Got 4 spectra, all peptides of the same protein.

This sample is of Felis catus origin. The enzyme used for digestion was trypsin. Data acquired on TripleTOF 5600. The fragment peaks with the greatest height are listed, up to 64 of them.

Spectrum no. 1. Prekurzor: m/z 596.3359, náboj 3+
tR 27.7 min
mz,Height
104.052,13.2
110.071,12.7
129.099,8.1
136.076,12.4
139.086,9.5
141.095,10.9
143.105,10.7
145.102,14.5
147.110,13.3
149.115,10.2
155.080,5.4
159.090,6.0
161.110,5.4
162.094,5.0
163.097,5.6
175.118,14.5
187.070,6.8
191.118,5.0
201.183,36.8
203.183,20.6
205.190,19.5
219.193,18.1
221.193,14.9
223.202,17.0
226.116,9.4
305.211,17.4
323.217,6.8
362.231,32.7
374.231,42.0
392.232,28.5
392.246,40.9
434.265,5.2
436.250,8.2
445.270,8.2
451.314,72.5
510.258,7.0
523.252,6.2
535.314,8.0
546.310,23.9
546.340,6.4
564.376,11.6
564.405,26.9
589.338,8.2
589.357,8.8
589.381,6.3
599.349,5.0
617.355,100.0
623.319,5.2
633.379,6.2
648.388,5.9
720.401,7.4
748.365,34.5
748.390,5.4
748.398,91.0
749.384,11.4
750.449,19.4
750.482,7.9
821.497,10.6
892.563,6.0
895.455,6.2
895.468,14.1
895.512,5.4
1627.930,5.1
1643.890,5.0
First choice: [+304.2054]-SPGAMFAAGEIK[+304.2054]
Probability: 0.99
Competing matches: none
Ion assignments: 104.052 -> immonium M; 305.211 -> tag ion; 392.246 -> b1; 451.314 -> y1; 546.310 -> b3; 564.405 -> y2; 589.357 -> a4; 599.349 -> b4-H2O; 617.355 -> b4; 720.401 -> a5; 748.398 -> b5; 821.497 -> y5; 895.468 -> b6

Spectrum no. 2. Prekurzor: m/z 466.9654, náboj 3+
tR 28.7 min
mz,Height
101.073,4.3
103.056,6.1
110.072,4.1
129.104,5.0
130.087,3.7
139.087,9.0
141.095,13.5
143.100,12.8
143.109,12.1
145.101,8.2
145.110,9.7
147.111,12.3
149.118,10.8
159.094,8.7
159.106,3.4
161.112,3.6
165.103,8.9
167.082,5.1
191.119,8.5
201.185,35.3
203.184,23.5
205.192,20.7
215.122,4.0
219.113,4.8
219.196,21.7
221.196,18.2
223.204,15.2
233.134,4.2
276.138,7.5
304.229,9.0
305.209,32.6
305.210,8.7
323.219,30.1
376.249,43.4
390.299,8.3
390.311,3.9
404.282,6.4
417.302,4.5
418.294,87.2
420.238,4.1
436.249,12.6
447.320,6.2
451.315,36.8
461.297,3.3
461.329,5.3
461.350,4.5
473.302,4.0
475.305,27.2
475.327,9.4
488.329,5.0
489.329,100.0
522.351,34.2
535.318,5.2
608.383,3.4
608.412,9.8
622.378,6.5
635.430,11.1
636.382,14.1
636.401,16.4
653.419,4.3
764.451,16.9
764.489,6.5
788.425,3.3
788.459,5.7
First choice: [+304.2054]-IAFQLAK[+304.2054]
Probability: 0.99
Competing matches: none
Ion assignments: 305.210 -> tag ion; 390.299 -> a1; 418.294 -> b1; 451.315 -> y1; 461.297 -> parent-NH3(3+); 461.329 -> a2; 489.329 -> b2; 522.351 -> y2; 608.412 -> a3; 635.430 -> y3; 636.401 -> b3; 764.451 -> b4

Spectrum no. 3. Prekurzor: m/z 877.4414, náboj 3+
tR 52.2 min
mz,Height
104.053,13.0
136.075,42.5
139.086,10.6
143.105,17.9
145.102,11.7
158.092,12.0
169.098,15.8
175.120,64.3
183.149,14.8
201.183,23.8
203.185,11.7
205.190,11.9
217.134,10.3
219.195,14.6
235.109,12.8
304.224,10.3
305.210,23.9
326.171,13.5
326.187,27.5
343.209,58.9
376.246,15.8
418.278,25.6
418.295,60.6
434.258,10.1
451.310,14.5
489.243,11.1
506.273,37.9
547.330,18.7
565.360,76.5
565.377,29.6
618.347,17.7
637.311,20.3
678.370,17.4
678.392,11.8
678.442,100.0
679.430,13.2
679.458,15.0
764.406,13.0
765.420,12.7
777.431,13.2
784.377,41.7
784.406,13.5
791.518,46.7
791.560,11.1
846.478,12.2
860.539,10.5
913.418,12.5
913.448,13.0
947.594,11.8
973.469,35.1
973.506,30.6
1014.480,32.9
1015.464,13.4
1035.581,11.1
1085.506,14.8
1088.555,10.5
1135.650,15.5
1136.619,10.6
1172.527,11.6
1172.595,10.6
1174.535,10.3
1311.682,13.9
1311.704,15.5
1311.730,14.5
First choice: [+304.2054]-LFILSSSSGDFSATEFMYPAR
Probability: 0.99
Competing matches: none
Ion assignments: 104.053 -> immonium M; 136.075 -> immonium Y; 158.092 -> y1-NH3; 169.098 -> internal PA; 175.120 -> y1; 235.109 -> internal FS; 305.210 -> tag ion; 326.187 -> y3-NH3; 343.209 -> y3; 418.295 -> b1; 489.243 -> y4-NH3; 506.273 -> y4; 565.360 -> b2; 637.311 -> y5; 678.442 -> b3; 784.377 -> y6; 791.518 -> b4; 860.539 -> b5-H2O; 913.418 -> y7; 947.594 -> b6-H2O; 1014.480 -> y8; 1085.506 -> y9; 1172.527 -> y10; 1311.704 -> b10

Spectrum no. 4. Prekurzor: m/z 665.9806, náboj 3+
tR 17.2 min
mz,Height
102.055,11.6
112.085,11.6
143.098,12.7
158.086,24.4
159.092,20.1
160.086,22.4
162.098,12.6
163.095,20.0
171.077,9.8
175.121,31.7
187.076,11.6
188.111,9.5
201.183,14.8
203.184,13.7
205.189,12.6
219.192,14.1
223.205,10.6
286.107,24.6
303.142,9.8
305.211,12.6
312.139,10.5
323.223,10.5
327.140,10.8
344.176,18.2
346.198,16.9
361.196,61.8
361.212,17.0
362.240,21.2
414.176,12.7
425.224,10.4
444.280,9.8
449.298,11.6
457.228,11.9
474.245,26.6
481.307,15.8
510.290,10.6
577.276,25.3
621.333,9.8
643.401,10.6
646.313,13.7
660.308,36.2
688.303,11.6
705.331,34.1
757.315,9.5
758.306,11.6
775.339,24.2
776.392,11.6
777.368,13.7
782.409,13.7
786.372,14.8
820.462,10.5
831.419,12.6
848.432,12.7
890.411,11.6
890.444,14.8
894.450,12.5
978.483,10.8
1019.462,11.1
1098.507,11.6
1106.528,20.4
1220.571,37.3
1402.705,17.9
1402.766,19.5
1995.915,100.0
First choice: [+304.2054]-REEEEENAQSEWR
Probability: 0.99
Competing matches: none
Ion assignments: 102.055 -> immonium E; 159.092 -> immonium W; 175.121 -> y1; 305.211 -> tag ion; 344.176 -> y2-NH3; 361.196 -> y2; 577.276 -> y4; 646.313 -> b8(2+); 660.308 -> parent-NH3(3+); 688.303 -> y5-NH3; 705.331 -> y5; 831.419 -> b4-NH3; 848.432 -> b4; 890.411 -> y7; 1019.462 -> y8; 1106.528 -> b6; 1220.571 -> b7

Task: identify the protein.
Gelsolin-like domain-containing protein (SVIL, A0ABI7ZHG3).